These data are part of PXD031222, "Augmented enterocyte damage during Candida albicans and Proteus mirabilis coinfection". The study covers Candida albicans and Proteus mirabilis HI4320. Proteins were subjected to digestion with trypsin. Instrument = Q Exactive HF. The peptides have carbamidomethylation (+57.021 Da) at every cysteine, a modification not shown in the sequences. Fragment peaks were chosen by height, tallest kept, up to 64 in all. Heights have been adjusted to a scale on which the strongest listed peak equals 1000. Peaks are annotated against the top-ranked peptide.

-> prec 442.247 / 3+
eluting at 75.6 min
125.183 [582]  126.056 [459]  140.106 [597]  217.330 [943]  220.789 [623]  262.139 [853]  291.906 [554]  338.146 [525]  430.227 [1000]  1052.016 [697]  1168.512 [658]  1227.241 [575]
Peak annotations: 262.139 y2 +DK; 430.227 y4 +PA; 338.146 b3 +EAH
Match: EAHIIFAIPADK (probable)
Mods: none
Calculated monoisotopic mass: 1323.7187 Da
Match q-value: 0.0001
Protein match: Cytosol non-specific dipeptidase (pepD, B4EUU6)
Location: 261-272
Protein's organism: Proteus mirabilis